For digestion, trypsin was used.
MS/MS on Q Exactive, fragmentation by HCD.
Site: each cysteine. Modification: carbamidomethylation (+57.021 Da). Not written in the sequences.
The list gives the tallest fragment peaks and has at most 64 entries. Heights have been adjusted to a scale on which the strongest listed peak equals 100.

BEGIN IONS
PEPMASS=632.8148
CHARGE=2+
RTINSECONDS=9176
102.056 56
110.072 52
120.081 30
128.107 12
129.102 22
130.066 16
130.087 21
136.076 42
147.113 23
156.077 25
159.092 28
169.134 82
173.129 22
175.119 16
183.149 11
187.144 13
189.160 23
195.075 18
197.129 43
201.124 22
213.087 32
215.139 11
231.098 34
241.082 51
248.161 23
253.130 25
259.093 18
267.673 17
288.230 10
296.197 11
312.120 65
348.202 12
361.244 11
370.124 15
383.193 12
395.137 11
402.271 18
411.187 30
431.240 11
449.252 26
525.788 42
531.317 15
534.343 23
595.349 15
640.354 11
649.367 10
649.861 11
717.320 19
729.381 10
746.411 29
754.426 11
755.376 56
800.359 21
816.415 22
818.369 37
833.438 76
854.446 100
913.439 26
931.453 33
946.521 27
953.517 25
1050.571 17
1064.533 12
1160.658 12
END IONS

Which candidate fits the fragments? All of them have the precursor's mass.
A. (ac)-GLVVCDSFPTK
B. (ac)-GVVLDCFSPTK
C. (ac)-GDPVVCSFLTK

C, sequence (ac)-GDPVVCSFLTK.

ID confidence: 99%
Peak assignments:
  120.081 F immonium
  129.102 y1-H2O
  130.087 y1-NH3
  147.113 y1
  248.161 y2
  296.197 PVV internal
  312.120 b3
  361.244 y3
  383.193 a4
  395.137 CSF internal
  411.187 b4
  525.788 y9++
  595.349 y5
  755.376 y6
  854.446 y7
  953.517 y8
  1050.571 y9